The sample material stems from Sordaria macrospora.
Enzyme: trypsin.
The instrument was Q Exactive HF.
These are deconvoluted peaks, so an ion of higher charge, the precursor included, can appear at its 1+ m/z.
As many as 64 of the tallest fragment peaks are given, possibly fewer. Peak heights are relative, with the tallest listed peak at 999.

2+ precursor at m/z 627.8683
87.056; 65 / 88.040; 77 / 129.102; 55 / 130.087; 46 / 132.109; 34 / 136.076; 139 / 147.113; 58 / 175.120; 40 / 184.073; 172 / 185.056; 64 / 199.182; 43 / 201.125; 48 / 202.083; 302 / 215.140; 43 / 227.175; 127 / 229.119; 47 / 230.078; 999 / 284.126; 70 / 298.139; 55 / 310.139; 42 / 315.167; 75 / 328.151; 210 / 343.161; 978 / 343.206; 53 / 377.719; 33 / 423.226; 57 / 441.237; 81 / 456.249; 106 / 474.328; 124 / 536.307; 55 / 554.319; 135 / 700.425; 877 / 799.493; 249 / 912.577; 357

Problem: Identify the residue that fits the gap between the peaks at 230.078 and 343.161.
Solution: Difference 113.083, in line with leucine or isoleucine (L/I) (residue mass 113.084).

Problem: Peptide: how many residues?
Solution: 11 amino acid residues.

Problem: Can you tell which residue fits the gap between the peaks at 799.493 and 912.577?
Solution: The match is leucine or isoleucine (L/I): gap 113.084, residue mass 113.084.

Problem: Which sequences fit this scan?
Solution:
#1 NDILVPETLLK [0.99]

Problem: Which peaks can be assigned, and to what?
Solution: 87.056 is a1; 88.040 is imm(D); 129.102 is y1-18; 130.087 is y1-17; 147.113 is y1; 199.182 is internal IL-28; 201.125 is internal DI-28; 202.083 is a2; 215.140 is internal TL; 227.175 is internal IL; 229.119 is internal DI; 230.078 is b2; 310.139 is internal PET-18; 315.167 is a3; 328.151 is internal PET; 343.161 is b3; 441.237 is internal PETL; 456.249 is b4; 474.328 is y4; 554.319 is internal PETLL; 700.425 is y6; 799.493 is y7; 912.577 is y8

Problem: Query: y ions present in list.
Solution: y1, y4, y6, y7 and y8.

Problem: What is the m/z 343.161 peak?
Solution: That peak, m/z 343.161, is b3: the first 3 residues (NDI), charge 1+.

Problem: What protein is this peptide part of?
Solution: 60S ribosomal protein L7 (SMACR_02108, A0A8S8ZG88), residues 9 to 19.